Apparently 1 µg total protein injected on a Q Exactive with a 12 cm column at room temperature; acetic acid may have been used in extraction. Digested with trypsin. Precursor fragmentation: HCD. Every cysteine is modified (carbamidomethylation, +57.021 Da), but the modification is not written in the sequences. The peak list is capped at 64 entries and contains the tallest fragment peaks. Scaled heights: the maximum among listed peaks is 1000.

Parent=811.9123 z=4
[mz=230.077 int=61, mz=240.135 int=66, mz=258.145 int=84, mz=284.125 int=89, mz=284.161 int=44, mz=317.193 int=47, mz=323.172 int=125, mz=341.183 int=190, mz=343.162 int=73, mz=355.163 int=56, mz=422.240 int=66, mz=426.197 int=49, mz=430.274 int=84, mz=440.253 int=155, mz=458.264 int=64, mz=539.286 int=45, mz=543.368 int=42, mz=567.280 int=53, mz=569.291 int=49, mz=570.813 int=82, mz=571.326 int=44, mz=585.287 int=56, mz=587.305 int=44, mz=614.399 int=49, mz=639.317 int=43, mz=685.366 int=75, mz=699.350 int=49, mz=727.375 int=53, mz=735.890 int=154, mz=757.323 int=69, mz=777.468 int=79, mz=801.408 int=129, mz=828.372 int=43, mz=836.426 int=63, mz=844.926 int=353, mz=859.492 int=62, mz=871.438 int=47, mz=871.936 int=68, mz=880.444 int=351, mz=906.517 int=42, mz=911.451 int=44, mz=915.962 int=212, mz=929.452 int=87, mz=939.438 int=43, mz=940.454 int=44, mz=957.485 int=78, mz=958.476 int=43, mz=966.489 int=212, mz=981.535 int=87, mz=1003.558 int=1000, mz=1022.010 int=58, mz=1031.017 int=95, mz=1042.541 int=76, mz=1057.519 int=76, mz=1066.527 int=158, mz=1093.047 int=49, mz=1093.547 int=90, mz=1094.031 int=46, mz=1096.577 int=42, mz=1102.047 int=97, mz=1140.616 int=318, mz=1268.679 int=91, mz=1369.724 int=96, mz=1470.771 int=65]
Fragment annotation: 317.19 = y3+ +AAR; 430.27 = y4+ +L; 543.37 = y5+ +L; 614.40 = y6+ +A; 777.47 = y7+ +Y; 1003.56 = y9+ +PE; 1140.62 = y10+ +H; 570.81 = y10++; 1268.68 = y11+ +Q; 1369.72 = y12+ +T; 685.37 = y12++; 1470.77 = y13+ +T; 735.89 = y13++; 801.41 = y14++ +M; 844.93 = y15++ +S; 880.44 = y16++ +A; 915.96 = y17++ +A; 966.49 = y18++ +T; 1031.02 = y19++ +E; 1066.53 = y20++ +A; 1102.05 = y21++ +A; 258.15 = b3+ +GVT; 458.26 = b5+ +TV; 587.31 = b6+ +E; 929.45 = b9+ +LDN; 1042.54 = b10+ +L; 727.38 = y13-NH3++; 871.44 = y16-H2O++; 871.94 = y16-NH3++; 957.49 = y18-H2O++; 1022.01 = y19-H2O++; 1057.52 = y20-H2O++; 1093.05 = y21-H2O++; 240.14 = b3-H2O+; 341.18 = b4-H2O+; 440.25 = b5-H2O+; 569.29 = b6-H2O+; 911.45 = b9-H2O+; 230.08 = int. DN; 343.16 = int. LDN; 1093.55 = y21-H2O++ M+1
Likeliest peptide: GVTTVELDNLAAETAASMTTQHPEYALLAAR
Confidence in the match: 99%
PTMs: none
Molecular formula: C139H226N38O49S
Calculated mass: 3243.6082 Da
Bond coverage: 22 of 30
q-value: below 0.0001
Precursor neutral mass: 3243.620 Da
Order not shown by the fragments: G1-T3, T4-V5, L7-N9, P23-E24, A29-R31